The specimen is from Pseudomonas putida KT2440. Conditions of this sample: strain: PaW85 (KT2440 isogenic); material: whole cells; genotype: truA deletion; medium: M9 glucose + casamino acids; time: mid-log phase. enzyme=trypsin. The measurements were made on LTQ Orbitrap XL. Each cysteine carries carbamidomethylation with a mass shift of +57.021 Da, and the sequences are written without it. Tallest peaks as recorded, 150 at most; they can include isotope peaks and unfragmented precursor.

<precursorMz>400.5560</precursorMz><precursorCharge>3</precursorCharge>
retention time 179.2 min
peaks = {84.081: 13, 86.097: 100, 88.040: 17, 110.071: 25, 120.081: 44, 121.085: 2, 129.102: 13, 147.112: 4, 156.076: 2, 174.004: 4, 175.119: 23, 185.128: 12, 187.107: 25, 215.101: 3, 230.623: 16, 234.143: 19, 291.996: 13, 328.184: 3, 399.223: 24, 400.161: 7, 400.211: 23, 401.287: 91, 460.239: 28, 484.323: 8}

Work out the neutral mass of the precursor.
The calculation (m/z − 1.00728) × 3 returns 1198.646 Da.

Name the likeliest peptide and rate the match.
DVIALLDPESK
Confidence: secure, 99%

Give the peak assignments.
147.112: y1 | 234.143: y2 | 460.239: y4 | 230.623: y4++ | 215.101: b2 | 328.184: b3 | 129.102: y1-H2O | 88.040: a1 | 187.107: a2 | 185.128: int. IA | 84.081: imm. K-NH3 | 86.097: imm. L/I

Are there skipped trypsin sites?
Missed cleavages: none.

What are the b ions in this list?
b2 and b3.

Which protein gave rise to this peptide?
Transcriptional regulator MvaT, P16 subunit (PP_1366, Q88N50), residues 53 to 63.